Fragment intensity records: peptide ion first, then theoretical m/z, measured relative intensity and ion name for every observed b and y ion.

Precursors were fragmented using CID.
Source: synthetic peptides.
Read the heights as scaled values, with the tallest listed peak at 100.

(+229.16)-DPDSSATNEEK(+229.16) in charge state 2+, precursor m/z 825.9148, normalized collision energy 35
345.197 88 b1
376.276 36 y1
442.250 4 b2
460.748 3 y6(2+)
505.318 33 y2
547.780 7 y8(2+)
557.277 100 b3
634.361 17 y3
644.309 7 b4
653.820 14 y10(2+)
731.341 18 b5
748.404 22 y4
802.378 43 b6
849.452 21 y5
903.426 11 b7
920.489 21 y6
1007.521 14 y7
1017.469 9 b8
1094.553 98 y8
1146.511 19 b9
1275.554 22 b10
1306.632 95 y10

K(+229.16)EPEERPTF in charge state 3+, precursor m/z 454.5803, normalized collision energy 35
166.086 2 y1
244.158 3 b2(2+)
292.684 2 b3(2+)
357.205 7 b4(2+)
364.187 2 y3
421.727 2 b5(2+)
438.217 100 y7(2+)
487.308 42 b2
499.777 4 b6(2+)
520.288 2 y4
598.827 4 b8(2+)
649.330 8 y5
778.373 2 y6
875.426 3 y7

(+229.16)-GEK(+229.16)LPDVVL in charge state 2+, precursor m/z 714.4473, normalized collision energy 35
416.234 2 b2
443.792 6 b4(2+)
542.318 1 y5
549.832 100 b6(2+)
599.366 31 b7(2+)
648.900 35 b8(2+)
773.492 2 b3
886.576 4 b4
1012.660 2 y7

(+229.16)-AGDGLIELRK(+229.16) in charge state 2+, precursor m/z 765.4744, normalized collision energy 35
301.207 5 b1
358.229 3 b2
376.276 21 y1
473.256 100 b3
529.350 71 y7(2+)
530.277 23 b4
532.377 2 y2
577.840 6 b9(2+)
586.864 13 y8(2+)
615.374 3 y9(2+)
643.361 3 b5
645.461 26 y3
756.445 66 b6
774.503 2 y4
885.488 20 b7
887.588 3 y5
998.572 2 b8
1000.672 3 y6
1057.693 98 y7
1154.673 12 b9
1172.720 3 y8
1229.741 3 y9

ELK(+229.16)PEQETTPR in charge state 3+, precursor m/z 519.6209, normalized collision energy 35
175.119 4 y1
272.172 5 y2
300.700 1 b3(2+)
349.226 2 b4(2+)
366.188 2 y6(2+)
373.219 5 y3
413.747 2 b5(2+)
430.709 2 y7(2+)
474.267 17 y4
477.777 8 b6(2+)
479.235 100 y8(2+)
542.298 6 b7(2+)
592.822 2 b8(2+)
600.392 53 b3
603.310 17 y5
643.346 2 b9(2+)
657.864 13 y9(2+)
691.872 5 b10(2+)
714.406 2 y10(2+)
731.368 12 y6
826.487 1 b5
860.411 2 y7
957.464 6 y8

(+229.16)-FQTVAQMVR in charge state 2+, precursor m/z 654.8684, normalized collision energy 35
274.187 5 y2
377.239 69 b1
405.228 10 y3
466.753 2 y8(2+)
505.297 39 b2
533.286 12 y4
604.324 48 y5
606.345 48 b3
703.392 25 y6
705.413 83 b4
776.450 46 b5
804.440 57 y7
904.509 95 b6
932.498 100 y8
1035.549 63 b7
1134.618 54 b8

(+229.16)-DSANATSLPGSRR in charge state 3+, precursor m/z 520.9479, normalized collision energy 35
175.119 20 y1
238.140 2 y4(2+)
286.667 57 y5(2+)
331.220 2 y2
343.209 11 y6(2+)
345.197 31 b1
386.725 30 y7(2+)
418.252 4 y3
432.229 7 b2
437.249 7 y8(2+)
472.767 9 y9(2+)
475.274 13 y4
503.266 33 b3
529.789 3 y10(2+)
565.307 4 y11(2+)
572.326 100 y5
608.823 35 y12(2+)
617.309 47 b4
685.410 10 y6
688.346 32 b5
693.862 46 b12(2+)
772.442 9 y7
789.394 8 b6
873.490 2 y8
876.426 26 b7
989.510 11 b8

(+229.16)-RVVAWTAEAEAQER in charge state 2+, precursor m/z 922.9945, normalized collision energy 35
304.162 2 y2
386.271 21 b1
416.693 3 y7(2+)
432.220 3 y3
452.212 3 y8(2+)
485.340 10 b2
503.257 92 y4
507.308 6 b7(2+)
571.830 20 b8(2+)
584.408 12 b3
595.775 3 y10(2+)
607.348 18 b9(2+)
632.300 9 y5
655.445 12 b4
671.869 40 b10(2+)
680.828 2 y12(2+)
703.337 88 y6
707.388 27 b11(2+)
730.362 2 y13(2+)
771.417 37 b12(2+)
832.380 12 y7
835.939 56 b13(2+)
841.525 19 b5
903.417 18 y8
942.572 9 b6
1004.464 28 y9
1013.609 18 b7
1142.652 94 b8
1190.544 40 y10
1213.689 18 b9
1261.581 38 y11
1342.732 100 b10
1360.649 36 y12
1413.769 17 b11
1459.718 58 y13
1541.827 10 b12
1670.870 62 b13

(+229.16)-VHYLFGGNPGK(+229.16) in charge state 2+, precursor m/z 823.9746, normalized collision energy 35
329.239 40 b1
376.276 41 y1
433.297 5 y2
445.260 2 b5(2+)
466.298 42 b2
509.798 1 y8(2+)
530.350 100 y3
559.303 33 b8(2+)
607.830 3 b9(2+)
629.361 69 b3
644.393 15 y4
659.859 38 y10(2+)
701.414 27 y5
742.445 69 b4
758.436 89 y6
889.513 43 b5
905.504 91 y7
946.535 17 b6
1003.556 15 b7
1018.588 73 y8
1117.599 67 b8
1181.652 48 y9
1214.652 2 b9
1271.673 12 b10
1318.711 47 y10

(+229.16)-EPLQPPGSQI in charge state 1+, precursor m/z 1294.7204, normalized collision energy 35
359.213 1 b1
456.266 2 b2
501.267 5 y5
569.350 10 b3
598.320 100 y6
697.408 91 b4
726.378 2 y7
794.461 7 b5
936.515 39 y9
948.535 4 b7
1035.567 8 b8
1163.626 14 b9

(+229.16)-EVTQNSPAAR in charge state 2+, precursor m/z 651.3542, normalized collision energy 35
246.156 2 y2
317.193 2 y3
359.213 86 b1
372.193 1 y7(2+)
414.246 33 y4
422.717 3 y8(2+)
458.281 54 b2
472.251 2 y9(2+)
501.278 28 y5
559.329 40 b3
615.321 38 y6
687.387 38 b4
743.379 28 y7
801.430 53 b5
844.427 100 y8
888.462 92 b6
943.496 95 y9
985.515 2 b7
1056.552 28 b8
1127.589 54 b9

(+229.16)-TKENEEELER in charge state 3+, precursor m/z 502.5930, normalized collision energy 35
175.119 15 y1
209.126 1 y3(2+)
230.160 11 b2(2+)
273.648 2 y4(2+)
294.681 4 b3(2+)
304.162 13 y2
331.218 6 b1
338.169 9 y5(2+)
351.703 8 b4(2+)
402.690 100 y6(2+)
416.224 20 b5(2+)
417.246 21 y3
459.313 42 b2
480.745 48 b6(2+)
524.233 5 y8(2+)
545.267 5 b7(2+)
546.288 28 y4
588.355 16 b3
601.809 5 b8(2+)
666.330 20 b9(2+)
675.331 41 y5
702.398 5 b4
804.373 10 y6
831.441 5 b5
918.416 2 y7

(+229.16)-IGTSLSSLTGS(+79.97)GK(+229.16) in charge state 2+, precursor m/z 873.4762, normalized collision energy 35
343.254 21 b1
376.276 91 y1
400.276 14 b2
433.297 66 y2
436.228 3 y6(2+)
479.744 7 y7(2+)
501.323 17 b3
523.260 11 y8(2+)
579.802 9 y9(2+)
588.355 32 b4
600.296 24 y3
623.318 8 y10(2+)
657.317 8 y4
673.842 28 y11(2+)
701.440 100 b5
702.353 29 y12(2+)
758.365 40 y5
788.472 85 b6
875.504 5 b7
958.481 24 y7
988.588 24 b8
1045.513 23 y8
1089.635 31 b9
1146.657 28 b10
1158.597 5 y9
1245.629 5 y10
1313.655 7 b11
1346.677 4 y11
1370.677 28 b12
1403.698 14 y12

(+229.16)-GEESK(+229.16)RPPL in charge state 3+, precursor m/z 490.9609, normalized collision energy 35
229.155 37 y2
287.192 3 b1
326.207 88 y3
416.234 36 b2
420.287 3 y5(2+)
463.803 70 y6(2+)
495.287 15 b5(2+)
528.324 63 y7(2+)
545.277 36 b3
573.338 100 b6(2+)
592.845 10 y8(2+)
621.864 45 b7(2+)
632.309 1 b4
670.390 3 b8(2+)
989.567 3 b5